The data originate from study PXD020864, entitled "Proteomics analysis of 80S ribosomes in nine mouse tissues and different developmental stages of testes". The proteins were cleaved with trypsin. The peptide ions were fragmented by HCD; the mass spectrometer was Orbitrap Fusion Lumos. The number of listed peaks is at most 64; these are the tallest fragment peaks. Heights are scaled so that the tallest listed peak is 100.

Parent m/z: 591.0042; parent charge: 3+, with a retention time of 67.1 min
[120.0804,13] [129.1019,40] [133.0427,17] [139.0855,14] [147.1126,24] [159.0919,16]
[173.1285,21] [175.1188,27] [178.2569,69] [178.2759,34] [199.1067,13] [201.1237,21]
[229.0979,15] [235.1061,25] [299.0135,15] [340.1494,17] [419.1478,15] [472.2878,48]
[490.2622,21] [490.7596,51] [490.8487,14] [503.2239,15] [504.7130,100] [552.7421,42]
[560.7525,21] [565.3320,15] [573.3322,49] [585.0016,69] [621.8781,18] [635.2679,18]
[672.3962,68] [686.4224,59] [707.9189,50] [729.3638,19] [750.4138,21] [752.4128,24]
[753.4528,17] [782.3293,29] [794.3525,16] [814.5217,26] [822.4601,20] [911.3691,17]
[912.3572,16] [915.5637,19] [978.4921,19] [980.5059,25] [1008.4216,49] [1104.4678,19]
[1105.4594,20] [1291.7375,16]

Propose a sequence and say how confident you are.
QDLATLDVTKLTPLSR
Assignment confidence: 0.99
Other candidates: none close

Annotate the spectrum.
| m/z | ion |
|---|---|
| 175.12 | y1+ |
| 340.15 | b3-NH3+ |
| 472.29 | y4+ |
| 565.33 | y10++ |
| 573.33 | y5+ |
| 585.00 | p-H2O+++ |
| 621.88 | y11++ |
| 672.40 | y12++ |
| 686.42 | y6+ |
| 707.92 | y13++ |
| 814.52 | y7+ |
| 915.56 | y8+ |

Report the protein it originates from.
Eukaryotic translation initiation factor 2 subunit 3, Y-linked (Eif2s3y, Q9Z0N2), residues 18 to 33; number of other genes with the same peptide: 1.

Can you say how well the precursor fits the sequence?
Calculated m/z: 591.0035; error: +1.2 ppm.